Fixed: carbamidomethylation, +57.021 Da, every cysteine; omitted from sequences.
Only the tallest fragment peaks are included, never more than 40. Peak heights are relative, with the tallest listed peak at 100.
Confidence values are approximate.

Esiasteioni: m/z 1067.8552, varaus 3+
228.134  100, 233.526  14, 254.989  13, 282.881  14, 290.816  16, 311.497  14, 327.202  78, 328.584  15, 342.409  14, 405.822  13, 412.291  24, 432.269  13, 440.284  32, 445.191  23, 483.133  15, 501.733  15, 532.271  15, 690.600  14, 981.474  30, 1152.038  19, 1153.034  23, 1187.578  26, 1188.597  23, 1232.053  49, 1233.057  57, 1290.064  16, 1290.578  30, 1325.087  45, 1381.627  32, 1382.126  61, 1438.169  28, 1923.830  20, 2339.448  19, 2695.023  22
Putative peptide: INVLLADCPEDFTTRPGDYTNTLFICR
Confidence in the match: 90%
PTMs: only the fixed ones
Monoisotopic mass: 3200.5271 Da
Precursor mass error: +5.2 ppm
Explained intensity: 56%
Species: Sparus aurata
Peak identities: {"b2": 228.134, "b3": 327.202, "a4": 412.291, "b4": 440.284, "y16 2+": 981.474, "y19 2+": 1152.038, "y9": 1187.578, "y20 2+": 1232.053, "y22 2+": 1325.087, "y23 2+": 1381.627, "y23 2+ isotope": 1382.126, "y24 2+": 1438.169}

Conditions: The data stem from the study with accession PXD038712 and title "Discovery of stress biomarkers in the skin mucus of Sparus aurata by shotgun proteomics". The sample analysed here came from Sparus aurata. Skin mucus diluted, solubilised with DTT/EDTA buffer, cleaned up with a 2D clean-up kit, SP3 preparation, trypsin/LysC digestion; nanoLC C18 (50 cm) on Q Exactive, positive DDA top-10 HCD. Recorded for this sample: material: skin mucus; treatment: hypoxia. Protein cleavage by trypsin. For these measurements the instrument was Q Exactive.